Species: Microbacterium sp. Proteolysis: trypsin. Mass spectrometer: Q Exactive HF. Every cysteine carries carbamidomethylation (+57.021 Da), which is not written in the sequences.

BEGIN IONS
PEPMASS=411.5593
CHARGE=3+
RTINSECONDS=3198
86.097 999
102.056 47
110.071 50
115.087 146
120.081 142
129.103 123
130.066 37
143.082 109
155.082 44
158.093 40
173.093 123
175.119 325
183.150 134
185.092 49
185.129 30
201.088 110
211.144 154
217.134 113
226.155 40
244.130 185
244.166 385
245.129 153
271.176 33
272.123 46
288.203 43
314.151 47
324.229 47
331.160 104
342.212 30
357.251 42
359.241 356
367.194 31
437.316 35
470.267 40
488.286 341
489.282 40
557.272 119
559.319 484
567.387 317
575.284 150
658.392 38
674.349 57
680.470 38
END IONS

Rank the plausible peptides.
KDPFSVAEALR, 99%

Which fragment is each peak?
175.12 (y(1)), 288.20 (y(2)), 359.24 (y(3)), 488.29 (y(4)), 559.32 (y(5)), 658.39 (y(6)), 244.13 (b(2)), 575.28 (b(5)), 674.35 (b(6)), 158.09 (y(1)-NH3), 271.18 (y(2)-NH3), 342.21 (y(3)-NH3), 557.27 (b(5)-H2O), 173.09 (int AE-CO), 185.13 (int AL), 201.09 (int AE), 217.13 (int PF-CO), 245.13 (int PF), 272.12 (int AEA), 86.10 (imm(L/I)), 102.06 (imm(E)), 120.08 (imm(F))